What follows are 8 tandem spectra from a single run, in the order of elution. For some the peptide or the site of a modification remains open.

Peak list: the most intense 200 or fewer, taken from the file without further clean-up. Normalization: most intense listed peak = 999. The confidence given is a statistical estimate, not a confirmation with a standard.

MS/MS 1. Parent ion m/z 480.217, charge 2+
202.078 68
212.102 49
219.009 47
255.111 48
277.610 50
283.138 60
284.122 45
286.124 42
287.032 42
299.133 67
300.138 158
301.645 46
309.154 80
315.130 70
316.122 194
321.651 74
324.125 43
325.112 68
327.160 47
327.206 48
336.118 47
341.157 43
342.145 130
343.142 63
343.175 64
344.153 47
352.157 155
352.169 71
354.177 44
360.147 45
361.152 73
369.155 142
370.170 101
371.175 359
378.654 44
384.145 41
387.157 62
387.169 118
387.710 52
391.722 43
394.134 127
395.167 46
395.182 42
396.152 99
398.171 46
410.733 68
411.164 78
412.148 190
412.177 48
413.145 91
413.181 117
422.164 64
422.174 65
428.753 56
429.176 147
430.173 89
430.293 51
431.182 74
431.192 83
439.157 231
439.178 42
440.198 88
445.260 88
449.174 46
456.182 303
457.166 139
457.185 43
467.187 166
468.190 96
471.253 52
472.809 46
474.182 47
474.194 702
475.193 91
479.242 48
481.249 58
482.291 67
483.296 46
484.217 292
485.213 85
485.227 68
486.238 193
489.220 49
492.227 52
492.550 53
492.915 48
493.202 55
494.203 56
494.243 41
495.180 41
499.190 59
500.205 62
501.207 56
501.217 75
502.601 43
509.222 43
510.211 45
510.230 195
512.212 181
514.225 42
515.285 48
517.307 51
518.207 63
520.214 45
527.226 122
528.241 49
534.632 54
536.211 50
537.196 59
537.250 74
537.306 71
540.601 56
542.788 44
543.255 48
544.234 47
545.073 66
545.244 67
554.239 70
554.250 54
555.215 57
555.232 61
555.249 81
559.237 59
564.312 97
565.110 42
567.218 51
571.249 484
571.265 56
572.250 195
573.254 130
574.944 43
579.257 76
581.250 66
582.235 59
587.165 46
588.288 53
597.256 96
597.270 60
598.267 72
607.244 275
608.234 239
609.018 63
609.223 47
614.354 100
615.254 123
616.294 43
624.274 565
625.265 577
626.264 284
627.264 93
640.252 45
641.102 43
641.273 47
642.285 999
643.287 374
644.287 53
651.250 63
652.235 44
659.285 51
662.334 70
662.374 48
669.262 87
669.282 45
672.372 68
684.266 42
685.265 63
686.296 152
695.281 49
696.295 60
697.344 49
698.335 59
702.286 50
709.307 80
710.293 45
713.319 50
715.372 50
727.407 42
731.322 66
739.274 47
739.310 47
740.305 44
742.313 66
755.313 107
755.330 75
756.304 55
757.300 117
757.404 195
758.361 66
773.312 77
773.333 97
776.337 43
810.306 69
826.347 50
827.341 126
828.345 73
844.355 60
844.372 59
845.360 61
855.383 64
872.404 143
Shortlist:
1) SANSNPAMAP [probable]
Chemical formula: C38H62N12O15S
Fragment annotation: 255.11 -> b3-H2O, 283.14 -> int(NPA), 299.13 -> int(SNP), 300.14 -> y3-H2O, 342.15 -> b4-H2O, 360.15 -> b4, 370.17 -> int(SNPA), 371.18 -> y4-H2O, 413.18 -> int(NSNP), 456.18 -> b5-H2O, 457.17 -> b5-NH3, 457.19 -> b5-H2O iso1, 474.19 -> b5, 486.24 -> y5, 543.26 -> a6, 571.25 -> b6, 572.25 -> b6 iso1, 573.25 -> b6 iso2, 624.27 -> b7-H2O, 625.27 -> b7-NH3, 626.26 -> b7-NH3 iso1, 627.26 -> b7-NH3 iso2, 642.29 -> b7, 643.29 -> b7 iso1, 644.29 -> b7 iso2, 755.31 -> b8-H2O, 756.30 -> b8-NH3, 773.33 -> b8, 826.35 -> b9-H2O, 827.34 -> b9-NH3, 828.35 -> b9-NH3 iso1, 844.36 -> b9, 845.36 -> b9 iso1, 872.40 -> y9

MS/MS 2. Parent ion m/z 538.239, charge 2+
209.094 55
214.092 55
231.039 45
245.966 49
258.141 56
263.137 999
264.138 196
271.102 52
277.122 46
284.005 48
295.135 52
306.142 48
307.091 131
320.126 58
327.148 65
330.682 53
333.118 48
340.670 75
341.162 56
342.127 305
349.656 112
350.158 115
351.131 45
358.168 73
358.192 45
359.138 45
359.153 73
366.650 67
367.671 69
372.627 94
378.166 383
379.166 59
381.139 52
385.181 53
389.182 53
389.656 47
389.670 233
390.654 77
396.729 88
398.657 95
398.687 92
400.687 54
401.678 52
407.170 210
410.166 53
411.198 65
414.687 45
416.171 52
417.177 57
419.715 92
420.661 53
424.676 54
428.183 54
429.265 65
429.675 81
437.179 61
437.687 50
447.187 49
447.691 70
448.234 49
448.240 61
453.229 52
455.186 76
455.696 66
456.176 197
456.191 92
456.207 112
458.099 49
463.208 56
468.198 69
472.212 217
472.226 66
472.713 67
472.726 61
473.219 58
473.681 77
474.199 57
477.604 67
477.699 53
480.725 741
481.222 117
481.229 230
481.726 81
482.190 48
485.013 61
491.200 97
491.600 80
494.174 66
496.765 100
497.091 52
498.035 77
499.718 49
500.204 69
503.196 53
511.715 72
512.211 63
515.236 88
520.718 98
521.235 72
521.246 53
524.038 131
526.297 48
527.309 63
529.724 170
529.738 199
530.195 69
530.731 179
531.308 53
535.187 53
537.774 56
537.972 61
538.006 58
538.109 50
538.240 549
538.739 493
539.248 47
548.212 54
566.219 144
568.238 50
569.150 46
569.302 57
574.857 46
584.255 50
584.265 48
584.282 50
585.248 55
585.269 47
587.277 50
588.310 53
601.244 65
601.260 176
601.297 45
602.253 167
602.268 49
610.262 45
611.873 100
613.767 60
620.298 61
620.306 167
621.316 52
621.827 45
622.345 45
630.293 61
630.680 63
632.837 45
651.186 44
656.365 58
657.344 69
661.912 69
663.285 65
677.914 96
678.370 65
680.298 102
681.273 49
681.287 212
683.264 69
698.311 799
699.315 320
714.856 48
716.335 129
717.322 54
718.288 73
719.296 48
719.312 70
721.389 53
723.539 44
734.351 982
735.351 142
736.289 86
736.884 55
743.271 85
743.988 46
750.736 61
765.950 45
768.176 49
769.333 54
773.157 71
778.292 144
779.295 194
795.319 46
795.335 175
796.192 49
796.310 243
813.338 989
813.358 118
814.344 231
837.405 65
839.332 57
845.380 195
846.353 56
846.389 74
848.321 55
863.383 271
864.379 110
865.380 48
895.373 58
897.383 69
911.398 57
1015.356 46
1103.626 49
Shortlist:
1) DPENKNDPF [probable]
Chemical formula: C46H66N12O18
Fragment annotation: 263.14 -> y2, 264.14 -> y2 iso1, 342.13 -> b3, 349.66 -> b6++, 367.67 -> y6++, 378.17 -> y3, 398.66 -> b7-NH3++, 407.17 -> b7++, 447.19 -> b8-NH3++, 455.70 -> b8++, 456.18 -> b4, 472.21 -> y8-NH3++, 472.71 -> y8-NH3++ iso1, 473.22 -> y8-NH3++ iso2, 474.20 -> y4-H2O, 480.73 -> y8++, 481.22 -> y8++ iso1, 481.23 -> y8++ iso1, 481.73 -> y8++ iso2, 529.72 -> precursor-NH3++, 538.24 -> precursor++, 538.74 -> precursor++ iso1, 584.27 -> b5, 620.31 -> y5, 680.30 -> b6-H2O, 681.29 -> b6-NH3, 698.31 -> b6, 699.32 -> b6 iso1, 716.34 -> y6-H2O, 717.32 -> y6-NH3, 734.35 -> y6, 735.35 -> y6 iso1, 795.34 -> b7-H2O, 796.31 -> b7-NH3, 813.34 -> b7, 814.34 -> b7 iso1, 845.38 -> y7-H2O, 846.35 -> y7-NH3, 846.39 -> y7-H2O iso1, 863.38 -> y7, 864.38 -> y7 iso1, 865.38 -> y7 iso2

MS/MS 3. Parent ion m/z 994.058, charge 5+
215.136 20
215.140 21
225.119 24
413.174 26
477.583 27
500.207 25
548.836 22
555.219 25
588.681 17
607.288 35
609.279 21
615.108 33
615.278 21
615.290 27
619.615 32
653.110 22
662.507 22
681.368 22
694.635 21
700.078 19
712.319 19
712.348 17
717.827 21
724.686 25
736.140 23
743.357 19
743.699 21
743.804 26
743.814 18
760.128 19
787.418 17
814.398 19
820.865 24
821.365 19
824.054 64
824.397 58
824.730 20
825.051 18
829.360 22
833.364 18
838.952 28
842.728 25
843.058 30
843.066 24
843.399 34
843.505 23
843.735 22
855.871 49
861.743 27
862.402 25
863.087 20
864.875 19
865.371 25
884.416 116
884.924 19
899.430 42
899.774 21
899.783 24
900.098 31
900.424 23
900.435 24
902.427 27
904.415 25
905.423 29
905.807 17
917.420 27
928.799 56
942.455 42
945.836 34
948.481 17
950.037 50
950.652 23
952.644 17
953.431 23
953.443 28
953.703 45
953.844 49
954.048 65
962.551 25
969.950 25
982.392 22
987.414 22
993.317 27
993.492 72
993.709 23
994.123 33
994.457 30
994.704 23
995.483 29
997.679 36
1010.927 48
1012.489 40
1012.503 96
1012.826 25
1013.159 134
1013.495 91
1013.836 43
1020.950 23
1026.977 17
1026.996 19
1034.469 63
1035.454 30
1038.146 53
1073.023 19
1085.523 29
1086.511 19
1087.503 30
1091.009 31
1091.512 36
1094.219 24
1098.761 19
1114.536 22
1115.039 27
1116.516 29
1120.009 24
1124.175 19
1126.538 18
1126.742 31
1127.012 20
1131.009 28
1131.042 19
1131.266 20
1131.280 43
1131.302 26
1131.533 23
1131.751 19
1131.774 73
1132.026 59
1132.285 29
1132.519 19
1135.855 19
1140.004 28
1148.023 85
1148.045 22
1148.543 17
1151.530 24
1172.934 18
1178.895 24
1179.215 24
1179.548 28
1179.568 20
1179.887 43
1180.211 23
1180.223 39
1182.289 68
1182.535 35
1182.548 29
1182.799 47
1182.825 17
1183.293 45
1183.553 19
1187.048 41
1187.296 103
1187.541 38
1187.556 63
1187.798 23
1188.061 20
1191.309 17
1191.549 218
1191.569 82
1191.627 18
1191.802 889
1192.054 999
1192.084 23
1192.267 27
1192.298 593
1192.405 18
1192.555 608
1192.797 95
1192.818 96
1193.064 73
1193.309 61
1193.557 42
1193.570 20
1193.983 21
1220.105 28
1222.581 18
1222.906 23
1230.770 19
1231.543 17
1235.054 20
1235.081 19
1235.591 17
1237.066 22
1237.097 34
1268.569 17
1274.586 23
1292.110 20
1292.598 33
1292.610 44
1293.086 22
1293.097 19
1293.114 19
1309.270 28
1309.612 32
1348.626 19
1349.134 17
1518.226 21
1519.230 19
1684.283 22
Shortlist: unknown

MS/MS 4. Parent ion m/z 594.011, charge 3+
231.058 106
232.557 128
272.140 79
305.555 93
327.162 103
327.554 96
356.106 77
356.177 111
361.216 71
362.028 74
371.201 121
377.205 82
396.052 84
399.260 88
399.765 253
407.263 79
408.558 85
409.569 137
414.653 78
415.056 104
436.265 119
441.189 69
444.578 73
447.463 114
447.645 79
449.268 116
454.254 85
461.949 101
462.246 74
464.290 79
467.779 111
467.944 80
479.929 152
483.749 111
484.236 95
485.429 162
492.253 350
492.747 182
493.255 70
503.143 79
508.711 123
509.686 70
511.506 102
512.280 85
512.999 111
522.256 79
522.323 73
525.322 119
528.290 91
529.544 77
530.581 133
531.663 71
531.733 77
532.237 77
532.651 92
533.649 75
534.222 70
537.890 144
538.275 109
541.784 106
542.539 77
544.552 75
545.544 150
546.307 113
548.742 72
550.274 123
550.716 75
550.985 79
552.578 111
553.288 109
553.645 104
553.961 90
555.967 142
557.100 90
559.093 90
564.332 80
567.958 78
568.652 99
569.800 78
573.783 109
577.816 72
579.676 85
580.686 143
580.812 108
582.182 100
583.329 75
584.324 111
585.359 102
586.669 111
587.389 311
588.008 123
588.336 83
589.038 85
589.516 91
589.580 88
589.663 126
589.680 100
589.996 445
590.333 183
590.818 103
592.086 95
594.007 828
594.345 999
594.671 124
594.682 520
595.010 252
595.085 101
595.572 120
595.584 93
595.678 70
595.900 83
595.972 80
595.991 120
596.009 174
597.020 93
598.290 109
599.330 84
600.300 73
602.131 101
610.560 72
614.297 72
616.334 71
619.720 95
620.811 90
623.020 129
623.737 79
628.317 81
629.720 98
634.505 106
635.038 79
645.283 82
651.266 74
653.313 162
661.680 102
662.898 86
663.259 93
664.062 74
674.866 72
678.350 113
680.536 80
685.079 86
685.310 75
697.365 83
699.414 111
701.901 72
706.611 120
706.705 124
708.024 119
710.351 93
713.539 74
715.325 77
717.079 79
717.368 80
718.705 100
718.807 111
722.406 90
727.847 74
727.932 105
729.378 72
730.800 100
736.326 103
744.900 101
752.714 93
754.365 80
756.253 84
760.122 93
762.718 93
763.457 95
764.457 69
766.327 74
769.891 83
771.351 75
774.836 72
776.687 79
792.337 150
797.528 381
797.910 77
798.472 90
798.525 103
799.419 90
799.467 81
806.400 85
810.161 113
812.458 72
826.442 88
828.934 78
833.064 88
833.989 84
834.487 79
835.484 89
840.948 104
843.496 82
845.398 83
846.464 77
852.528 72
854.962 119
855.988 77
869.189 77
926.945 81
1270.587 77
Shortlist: no confident match

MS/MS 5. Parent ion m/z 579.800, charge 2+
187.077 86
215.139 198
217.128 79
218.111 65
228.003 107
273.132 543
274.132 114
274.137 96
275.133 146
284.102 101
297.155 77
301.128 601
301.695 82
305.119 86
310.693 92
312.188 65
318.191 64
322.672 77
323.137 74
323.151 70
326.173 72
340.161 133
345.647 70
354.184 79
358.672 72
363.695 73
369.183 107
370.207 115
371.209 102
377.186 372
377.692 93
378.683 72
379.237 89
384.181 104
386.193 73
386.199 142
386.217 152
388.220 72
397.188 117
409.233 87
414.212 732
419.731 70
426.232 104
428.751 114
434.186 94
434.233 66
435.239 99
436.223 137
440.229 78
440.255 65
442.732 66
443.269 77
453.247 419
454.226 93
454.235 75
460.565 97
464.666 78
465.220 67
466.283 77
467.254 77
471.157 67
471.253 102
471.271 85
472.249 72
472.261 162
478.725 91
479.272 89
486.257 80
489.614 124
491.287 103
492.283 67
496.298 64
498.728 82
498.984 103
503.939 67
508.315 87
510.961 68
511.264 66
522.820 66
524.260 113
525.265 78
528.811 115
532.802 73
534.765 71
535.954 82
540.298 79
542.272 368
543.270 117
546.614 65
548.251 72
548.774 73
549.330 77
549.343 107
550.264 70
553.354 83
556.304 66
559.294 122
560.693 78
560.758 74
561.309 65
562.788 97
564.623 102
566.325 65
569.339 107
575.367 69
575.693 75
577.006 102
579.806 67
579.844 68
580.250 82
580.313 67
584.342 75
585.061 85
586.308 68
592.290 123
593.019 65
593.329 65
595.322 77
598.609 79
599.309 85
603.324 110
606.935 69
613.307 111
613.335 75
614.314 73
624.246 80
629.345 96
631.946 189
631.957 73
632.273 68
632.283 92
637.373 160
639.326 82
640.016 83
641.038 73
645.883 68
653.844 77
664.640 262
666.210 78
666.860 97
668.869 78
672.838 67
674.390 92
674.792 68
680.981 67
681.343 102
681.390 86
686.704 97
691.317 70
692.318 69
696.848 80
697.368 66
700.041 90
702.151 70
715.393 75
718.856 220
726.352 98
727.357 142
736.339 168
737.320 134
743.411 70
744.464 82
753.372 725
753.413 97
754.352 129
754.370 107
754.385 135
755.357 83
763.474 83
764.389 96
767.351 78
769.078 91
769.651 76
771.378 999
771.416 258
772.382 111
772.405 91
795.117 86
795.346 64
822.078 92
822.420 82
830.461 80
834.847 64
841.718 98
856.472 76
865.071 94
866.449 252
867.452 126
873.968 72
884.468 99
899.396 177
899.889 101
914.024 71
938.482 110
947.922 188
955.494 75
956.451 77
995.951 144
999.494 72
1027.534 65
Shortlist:
1) NWIQQTIAAN [probable]
Chemical formula: C51H79N15O16
Fragment annotation: 273.13 -> a2, 274.13 -> a2 iso1, 274.14 -> a2 iso1, 275.13 -> y3, 284.10 -> b2-NH3, 301.13 -> b2, 370.21 -> y4-H2O, 386.22 -> a3, 388.22 -> y4, 397.19 -> b3-NH3, 414.21 -> b3, 471.25 -> y5-H2O, 472.25 -> y5-NH3, 524.26 -> b4-H2O, 525.27 -> b4-H2O iso1, 542.27 -> b4, 599.31 -> y6-H2O, 753.37 -> b6-H2O, 754.35 -> b6-NH3, 754.37 -> b6-H2O iso1, 755.36 -> b6-NH3 iso1, 771.38 -> b6, 772.38 -> b6 iso1, 866.45 -> b7-H2O, 867.45 -> b7-H2O iso1, 884.47 -> b7, 938.48 -> b8-NH3, 955.49 -> b8, 1027.53 -> y9-NH3

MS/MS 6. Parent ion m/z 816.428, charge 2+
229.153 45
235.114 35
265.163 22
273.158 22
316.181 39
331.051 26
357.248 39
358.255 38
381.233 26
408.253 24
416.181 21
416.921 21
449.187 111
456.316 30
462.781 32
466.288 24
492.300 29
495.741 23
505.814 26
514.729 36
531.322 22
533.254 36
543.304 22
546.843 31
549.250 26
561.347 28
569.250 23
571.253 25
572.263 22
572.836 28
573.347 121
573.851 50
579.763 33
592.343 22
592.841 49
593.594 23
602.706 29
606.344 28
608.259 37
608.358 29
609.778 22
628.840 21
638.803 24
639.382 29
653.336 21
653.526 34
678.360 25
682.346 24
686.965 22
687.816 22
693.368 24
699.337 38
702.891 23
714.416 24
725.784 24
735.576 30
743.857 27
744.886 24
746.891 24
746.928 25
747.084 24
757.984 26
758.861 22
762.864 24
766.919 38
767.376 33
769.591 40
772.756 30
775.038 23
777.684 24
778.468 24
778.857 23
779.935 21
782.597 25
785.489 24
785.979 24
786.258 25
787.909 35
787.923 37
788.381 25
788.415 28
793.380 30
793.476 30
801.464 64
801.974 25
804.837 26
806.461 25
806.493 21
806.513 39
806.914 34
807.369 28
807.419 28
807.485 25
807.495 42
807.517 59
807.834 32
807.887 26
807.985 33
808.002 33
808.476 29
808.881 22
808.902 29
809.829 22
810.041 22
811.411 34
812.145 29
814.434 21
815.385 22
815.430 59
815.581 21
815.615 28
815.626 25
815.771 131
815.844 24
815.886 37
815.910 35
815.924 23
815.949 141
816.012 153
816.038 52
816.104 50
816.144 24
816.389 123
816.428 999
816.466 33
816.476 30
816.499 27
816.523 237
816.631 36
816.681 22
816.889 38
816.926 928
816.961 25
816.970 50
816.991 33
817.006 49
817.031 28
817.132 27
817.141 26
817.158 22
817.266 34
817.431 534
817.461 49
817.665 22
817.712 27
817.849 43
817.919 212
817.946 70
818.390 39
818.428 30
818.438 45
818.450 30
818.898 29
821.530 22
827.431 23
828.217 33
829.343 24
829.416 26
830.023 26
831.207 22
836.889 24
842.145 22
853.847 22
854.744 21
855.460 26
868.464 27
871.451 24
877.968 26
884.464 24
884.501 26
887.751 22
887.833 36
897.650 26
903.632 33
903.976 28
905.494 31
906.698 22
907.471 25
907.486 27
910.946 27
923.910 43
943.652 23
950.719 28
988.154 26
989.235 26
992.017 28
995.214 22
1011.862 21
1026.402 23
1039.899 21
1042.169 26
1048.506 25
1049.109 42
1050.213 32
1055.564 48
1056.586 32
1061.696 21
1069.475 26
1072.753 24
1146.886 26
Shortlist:
1) DFWKPDSATQVKPL [outside chance]
Fragment annotation: 229.15 -> y2, 357.25 -> y3, 449.19 -> b3, 456.32 -> y4, 579.76 -> b10-H2O++, 592.34 -> y11++, 1055.56 -> y10

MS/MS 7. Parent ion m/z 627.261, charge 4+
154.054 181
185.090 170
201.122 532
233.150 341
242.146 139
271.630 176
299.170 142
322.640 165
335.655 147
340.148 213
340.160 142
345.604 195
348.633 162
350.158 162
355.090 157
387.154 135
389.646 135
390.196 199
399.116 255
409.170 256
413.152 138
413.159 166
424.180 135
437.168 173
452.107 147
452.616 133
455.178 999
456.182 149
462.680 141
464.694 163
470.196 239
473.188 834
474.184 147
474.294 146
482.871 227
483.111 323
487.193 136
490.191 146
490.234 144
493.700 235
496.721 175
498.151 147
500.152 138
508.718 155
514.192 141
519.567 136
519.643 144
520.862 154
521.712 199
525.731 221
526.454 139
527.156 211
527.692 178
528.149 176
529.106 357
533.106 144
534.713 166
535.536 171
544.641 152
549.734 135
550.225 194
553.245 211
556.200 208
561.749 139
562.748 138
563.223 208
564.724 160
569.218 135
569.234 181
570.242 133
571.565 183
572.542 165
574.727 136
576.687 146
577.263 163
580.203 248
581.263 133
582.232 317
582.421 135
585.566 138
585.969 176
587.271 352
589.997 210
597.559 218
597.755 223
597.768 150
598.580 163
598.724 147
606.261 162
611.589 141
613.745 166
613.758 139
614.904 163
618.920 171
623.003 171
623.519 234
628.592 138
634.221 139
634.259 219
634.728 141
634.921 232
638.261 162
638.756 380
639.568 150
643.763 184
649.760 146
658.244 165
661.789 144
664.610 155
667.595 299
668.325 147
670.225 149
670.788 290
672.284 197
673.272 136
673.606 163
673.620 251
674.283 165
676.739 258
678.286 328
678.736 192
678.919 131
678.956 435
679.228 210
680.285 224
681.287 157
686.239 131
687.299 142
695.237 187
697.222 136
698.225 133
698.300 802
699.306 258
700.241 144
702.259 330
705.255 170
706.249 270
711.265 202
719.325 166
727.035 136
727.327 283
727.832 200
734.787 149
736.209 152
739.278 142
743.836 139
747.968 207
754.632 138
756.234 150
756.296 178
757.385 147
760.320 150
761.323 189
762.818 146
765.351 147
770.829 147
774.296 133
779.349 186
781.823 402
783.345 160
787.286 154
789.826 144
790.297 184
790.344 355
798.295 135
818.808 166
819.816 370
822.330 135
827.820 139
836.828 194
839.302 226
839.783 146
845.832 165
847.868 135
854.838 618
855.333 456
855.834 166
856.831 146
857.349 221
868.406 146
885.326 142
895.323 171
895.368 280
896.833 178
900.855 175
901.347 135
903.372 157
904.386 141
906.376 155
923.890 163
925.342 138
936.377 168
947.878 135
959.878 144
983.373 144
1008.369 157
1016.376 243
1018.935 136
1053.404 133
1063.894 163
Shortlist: unknown

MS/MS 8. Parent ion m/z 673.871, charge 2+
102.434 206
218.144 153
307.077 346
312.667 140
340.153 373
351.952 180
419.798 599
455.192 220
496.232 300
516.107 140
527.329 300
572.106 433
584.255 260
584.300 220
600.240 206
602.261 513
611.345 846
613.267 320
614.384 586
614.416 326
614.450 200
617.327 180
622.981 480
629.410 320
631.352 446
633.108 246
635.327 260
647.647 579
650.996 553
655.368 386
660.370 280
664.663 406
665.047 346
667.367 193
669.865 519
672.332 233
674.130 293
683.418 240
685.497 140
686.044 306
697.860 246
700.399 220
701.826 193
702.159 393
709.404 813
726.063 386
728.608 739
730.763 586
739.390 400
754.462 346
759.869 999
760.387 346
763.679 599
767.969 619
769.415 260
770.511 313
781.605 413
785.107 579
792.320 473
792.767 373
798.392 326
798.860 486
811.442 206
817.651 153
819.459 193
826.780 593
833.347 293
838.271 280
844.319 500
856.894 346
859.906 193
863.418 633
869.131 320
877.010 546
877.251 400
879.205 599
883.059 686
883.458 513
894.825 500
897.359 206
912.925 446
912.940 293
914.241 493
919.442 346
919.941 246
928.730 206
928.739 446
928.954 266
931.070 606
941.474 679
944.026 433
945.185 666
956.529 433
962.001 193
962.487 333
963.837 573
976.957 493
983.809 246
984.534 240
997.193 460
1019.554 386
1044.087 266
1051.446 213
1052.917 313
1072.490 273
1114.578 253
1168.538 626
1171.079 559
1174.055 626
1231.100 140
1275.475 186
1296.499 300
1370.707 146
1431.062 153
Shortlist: no confident match

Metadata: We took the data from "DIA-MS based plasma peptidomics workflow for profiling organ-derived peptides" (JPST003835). In terms of species, the sample is from Mus musculus. Sample conditions: material: pancreas; extract: endogenous peptide extract. Enzyme field: none; sample not digested. Instrument = timsTOF HT.